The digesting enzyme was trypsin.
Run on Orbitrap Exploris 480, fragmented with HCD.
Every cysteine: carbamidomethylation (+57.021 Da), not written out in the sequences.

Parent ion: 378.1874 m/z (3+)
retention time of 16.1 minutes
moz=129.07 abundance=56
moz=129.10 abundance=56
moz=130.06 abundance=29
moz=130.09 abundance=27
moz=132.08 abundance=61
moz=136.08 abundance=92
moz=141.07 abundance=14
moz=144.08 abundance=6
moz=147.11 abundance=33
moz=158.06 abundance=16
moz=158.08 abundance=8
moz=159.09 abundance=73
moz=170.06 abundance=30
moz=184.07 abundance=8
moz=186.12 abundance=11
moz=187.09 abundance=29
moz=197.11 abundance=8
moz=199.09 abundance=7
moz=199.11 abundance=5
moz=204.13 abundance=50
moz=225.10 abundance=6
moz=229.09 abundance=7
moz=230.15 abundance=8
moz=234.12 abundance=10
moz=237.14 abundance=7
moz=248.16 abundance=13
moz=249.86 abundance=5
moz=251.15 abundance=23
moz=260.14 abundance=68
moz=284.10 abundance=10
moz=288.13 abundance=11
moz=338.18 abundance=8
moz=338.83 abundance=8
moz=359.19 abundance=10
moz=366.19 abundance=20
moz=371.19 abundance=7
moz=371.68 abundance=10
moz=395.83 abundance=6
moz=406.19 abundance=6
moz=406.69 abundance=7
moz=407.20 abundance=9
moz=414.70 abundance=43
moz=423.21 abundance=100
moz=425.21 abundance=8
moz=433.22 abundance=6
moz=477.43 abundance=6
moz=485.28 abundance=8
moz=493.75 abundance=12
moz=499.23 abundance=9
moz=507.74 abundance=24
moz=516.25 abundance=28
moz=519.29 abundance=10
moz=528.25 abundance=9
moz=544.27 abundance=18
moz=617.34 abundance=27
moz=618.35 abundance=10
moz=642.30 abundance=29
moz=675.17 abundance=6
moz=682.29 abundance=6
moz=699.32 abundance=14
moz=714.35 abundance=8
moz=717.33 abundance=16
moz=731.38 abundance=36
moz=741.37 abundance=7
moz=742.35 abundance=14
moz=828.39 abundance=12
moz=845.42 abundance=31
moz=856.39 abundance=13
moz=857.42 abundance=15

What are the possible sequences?
TWNNARGEGK (secure)

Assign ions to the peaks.
y1 at 147.11, y2 at 204.13, y6 at 617.34, y7 at 731.38, y7²⁺ at 366.19, y8 at 845.42, y8²⁺ at 423.21, y9²⁺ at 516.25, b2 at 288.13, y1-H2O at 129.10, y1-NH3 at 130.09, y2-H2O at 186.12, y4-NH3²⁺ at 187.09, y7-NH3 at 714.35, y8-NH3 at 828.39, y8-NH3²⁺ at 414.70, y9-NH3²⁺ at 507.74, a2 at 260.14, int NN at 229.09, immonium W at 159.09